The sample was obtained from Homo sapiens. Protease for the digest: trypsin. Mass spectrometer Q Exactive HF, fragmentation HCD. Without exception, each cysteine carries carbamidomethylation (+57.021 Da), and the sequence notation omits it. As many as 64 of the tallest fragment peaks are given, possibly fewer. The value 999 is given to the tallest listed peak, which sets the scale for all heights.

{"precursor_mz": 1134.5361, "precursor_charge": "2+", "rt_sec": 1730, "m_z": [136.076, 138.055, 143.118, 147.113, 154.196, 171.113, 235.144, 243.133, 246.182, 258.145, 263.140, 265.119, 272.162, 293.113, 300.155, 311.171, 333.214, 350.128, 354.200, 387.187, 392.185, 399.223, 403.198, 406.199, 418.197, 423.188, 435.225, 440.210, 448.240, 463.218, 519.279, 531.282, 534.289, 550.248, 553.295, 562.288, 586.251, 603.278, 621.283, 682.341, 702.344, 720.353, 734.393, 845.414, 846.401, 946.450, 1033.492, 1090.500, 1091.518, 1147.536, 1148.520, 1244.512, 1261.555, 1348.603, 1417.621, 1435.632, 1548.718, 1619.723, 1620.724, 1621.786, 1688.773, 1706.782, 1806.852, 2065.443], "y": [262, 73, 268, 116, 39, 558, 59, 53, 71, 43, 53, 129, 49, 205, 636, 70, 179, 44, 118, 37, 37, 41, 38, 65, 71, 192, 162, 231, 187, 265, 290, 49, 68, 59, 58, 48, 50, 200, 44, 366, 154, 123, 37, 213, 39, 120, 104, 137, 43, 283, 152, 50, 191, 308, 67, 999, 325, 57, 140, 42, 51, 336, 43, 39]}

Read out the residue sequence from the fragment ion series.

The precursor m/z of 1134.5361 at charge 2+ translates to a neutral mass of 2267.058 Da.

y ladder, read from the C-terminal end, beginning with water plus a proton (19.018):
y1 147.113: +128.095 = K
y2 246.182: +99.069 = V
y3 333.214: +87.032 = S
y4 448.240: +115.026 = D
y5 519.279: +71.039 = A
y6 682.341: +163.062 = Y
y7 845.414: +163.073 = Y
y8 946.450: +101.036 = T
y9 1033.492: +87.042 = S
y10 1090.500: +57.008 = G
y11 1147.536: +57.036 = G
y13 1348.603: +201.067 = a gap (could be N + S, in either order)
y14 1435.632: +87.029 = S
y15 1548.718: +113.086 = L/I
y17 1706.782: +158.064 = a gap (could be A + S, or G + T, in either order)
How far from the last y ion to MH+? 561.28 = unidentified residues

Series: b; read from: N-terminus; start: a proton (1.007):
b2 171.113: +170.106 = a gap (could be A + V, or G + L/I, in either order)
b3 300.155: +129.042 = E
b4 463.218: +163.063 = Y
b5 562.288: +99.070 = V
b7 720.353: +158.065 = a gap (could be A + S, or G + T, in either order)

Combined: <170.106>EYV<158.065>LS<201.067>GGSTYYADSVK. These steps give only the mass of each gap. Any L could be I.

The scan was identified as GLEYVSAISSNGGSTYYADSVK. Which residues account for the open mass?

170.106 = GL (calculated 170.106)
158.065 = SA (calculated 158.069)
201.067 = SN (calculated 201.075)
Whole peptide: calculated 2267.059 Da, measured 2267.058.

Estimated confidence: 0.99
What each peak is: immonium Y 136.076; a2 143.118; y1 147.113; b2 171.113; internal YV-28 235.144; internal LE 243.133; y2 246.182; internal VSA 258.145; internal YV 263.140; internal TY 265.119; a3 272.162; internal EY 293.113; b3 300.155; y3 333.214; internal LEY 406.199; a4 435.225; y4 448.240; b4 463.218; y5 519.279; a5 534.289; b5 562.288; y6 682.341; b7-18 702.344; b7 720.353; y7 845.414; y8 946.450; y9 1033.492; y10 1090.500; y11 1147.536; y12 1261.555; y13 1348.603; y14-18 1417.621; y14 1435.632; y15 1548.718; y17-18 1688.773; y17 1706.782